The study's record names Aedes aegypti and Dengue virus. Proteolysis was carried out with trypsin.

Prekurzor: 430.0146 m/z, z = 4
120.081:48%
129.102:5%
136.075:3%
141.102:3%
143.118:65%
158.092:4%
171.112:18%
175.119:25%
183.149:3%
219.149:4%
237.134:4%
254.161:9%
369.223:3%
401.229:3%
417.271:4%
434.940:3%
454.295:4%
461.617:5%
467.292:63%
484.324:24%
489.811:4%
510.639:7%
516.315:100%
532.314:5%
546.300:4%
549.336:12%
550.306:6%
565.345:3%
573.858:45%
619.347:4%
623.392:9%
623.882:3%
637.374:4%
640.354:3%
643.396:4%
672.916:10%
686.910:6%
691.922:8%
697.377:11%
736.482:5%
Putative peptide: AVFPRPAAGPLRPIVR, probability 0.99
Modified residues: none | Formula: C80H133N25O17 | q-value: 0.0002 | Observed mass: 1716.029 Da
Peak labels:
- y14 3+, 516.32
- a2, 143.12
- y13 3+, 467.29
- imm F, 120.08
- y11 2+, 573.86
- y1, 175.12
- y4, 484.32
- b2, 171.11
- y15 3+, 549.34
- internal PR, 254.16
- y5-NH3, 623.39
- y13-NH3 2+, 691.92
- internal PRPAAG, 550.31
- y6-NH3, 736.48
- y1-NH3, 158.09
- y12-NH3 2+, 643.40
- y7-NH3 2+, 417.27
- y9 2+, 489.81
- y8 2+, 454.30
- internal FPR, 401.23
- y11-NH3 2+, 565.35
- y12 3+, 434.94